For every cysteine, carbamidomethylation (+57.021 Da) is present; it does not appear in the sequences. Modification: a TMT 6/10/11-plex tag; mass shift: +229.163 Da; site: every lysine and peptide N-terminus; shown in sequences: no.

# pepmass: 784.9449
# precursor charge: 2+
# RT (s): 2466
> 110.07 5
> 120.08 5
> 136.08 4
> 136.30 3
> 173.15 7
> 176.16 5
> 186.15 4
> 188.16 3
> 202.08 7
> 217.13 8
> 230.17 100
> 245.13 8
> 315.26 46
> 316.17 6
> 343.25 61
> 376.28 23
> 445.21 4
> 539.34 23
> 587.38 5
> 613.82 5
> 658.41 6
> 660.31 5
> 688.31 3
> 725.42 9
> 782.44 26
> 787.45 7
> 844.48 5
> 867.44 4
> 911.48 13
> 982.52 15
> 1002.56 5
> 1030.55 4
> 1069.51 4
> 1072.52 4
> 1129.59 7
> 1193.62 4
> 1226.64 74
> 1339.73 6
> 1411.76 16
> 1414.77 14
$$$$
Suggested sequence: LPFAEGWYK (99%)
Formula: C72[13C]8H115N13[15N]2O17 | Monoisotopic mass: 1567.8804 Da | Precursor error: -3.3 ppm | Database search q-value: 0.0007 | Measured neutral mass: 1567.875 Da | Termini: one end was not made by the enzyme | Residues the ladder does not order: none
What each peak is: intact tag at 230.17, y8 at 1226.64, b1 at 343.25, a1 at 315.26, y4 at 782.44, y2 at 539.34, y1 at 376.28, y6 at 982.52, y5 at 911.48, y3 at 725.42, PF-CO internal at 217.13, PF internal at 245.13, b5 at 787.45, y7 at 1129.59, b4 at 658.41, PFA internal at 316.17, b3 at 587.38, Imm-F at 120.08, y8 2+ at 613.82, b6 at 844.48, a7 at 1002.56, b7 at 1030.55, Imm-Y at 136.08, b8 at 1193.62, PFAE internal at 445.21, PFAEGW internal at 688.31

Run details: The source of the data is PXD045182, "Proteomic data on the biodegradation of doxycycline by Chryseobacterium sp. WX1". Species of origin: Chryseobacterium sp. P567. Recorded for this sample: strain: WX1; material: cells; time: 24 h; medium: doxycycline degradation medium. Enzymatic digestion was performed using trypsin. Spectra were acquired by HCD fragmentation; the instrument was Orbitrap Exploris 480.